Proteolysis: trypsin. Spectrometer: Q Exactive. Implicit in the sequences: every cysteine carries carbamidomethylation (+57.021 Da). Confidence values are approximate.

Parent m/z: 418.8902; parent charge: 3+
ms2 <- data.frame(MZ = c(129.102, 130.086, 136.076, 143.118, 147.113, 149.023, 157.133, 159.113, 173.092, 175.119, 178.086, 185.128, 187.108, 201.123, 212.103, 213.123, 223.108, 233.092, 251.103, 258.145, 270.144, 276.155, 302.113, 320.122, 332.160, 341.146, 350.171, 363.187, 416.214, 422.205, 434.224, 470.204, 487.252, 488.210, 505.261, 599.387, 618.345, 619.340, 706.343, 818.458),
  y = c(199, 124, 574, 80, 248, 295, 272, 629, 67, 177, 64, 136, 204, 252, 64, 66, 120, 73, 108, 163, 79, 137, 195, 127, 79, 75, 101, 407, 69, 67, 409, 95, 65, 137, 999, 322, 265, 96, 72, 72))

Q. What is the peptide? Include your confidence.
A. SVYSSLIAASEK (99%)

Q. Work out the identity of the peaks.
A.
ion	m/z
y5	505.261
a2	159.113
immonium Y	136.076
y4	434.224
y3	363.187
int. IA-CO	157.133
y6	618.345
int. SL	201.123
y1	147.113
b2	187.108
y1-H2O	129.102
y2-H2O	258.145
y2	276.155
int. IA	185.128
y1-NH3	130.086
int. YS-CO	223.108
int. YS	251.103
b3	350.171
y6 13C	619.340
b3-H2O	332.160
int. YS-H2O	233.092
y8	818.458
y4-H2O	416.214
y3-H2O 2+	173.092
y5-H2O	487.252

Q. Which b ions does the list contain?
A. b2 and b3.